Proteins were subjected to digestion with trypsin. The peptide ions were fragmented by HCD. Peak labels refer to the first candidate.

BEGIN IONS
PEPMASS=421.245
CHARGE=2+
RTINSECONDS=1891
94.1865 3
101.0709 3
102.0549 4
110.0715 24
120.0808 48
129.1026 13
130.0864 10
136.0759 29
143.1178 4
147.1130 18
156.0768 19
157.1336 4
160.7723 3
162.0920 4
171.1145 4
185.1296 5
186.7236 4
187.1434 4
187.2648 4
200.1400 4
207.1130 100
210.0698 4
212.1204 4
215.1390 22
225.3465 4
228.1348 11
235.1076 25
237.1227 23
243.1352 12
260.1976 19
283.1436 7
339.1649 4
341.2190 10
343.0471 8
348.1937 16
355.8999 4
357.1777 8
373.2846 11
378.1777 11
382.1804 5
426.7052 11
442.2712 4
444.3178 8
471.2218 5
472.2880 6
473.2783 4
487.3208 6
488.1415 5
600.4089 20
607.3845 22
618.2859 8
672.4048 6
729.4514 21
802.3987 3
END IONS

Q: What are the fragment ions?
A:
- y(1)+ +K, 147.1130
- y(2)+ +L, 260.1976
- y(3)+ +L, 373.2846
- y(4)+ +A, 444.3178
- y(5)+ +Y, 607.3845
- b(2)+ +SF, 235.1076
- y(1)-H2O+, 129.1026
- y(1)-NH3+, 130.0864
- a(2)+, 207.1130
- AL-CO internal, 157.1336
- AL internal, 185.1296
- YAL internal, 348.1937
- immonium F, 120.0808
- immonium Y, 136.0759

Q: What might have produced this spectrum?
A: SFYALLK (98%)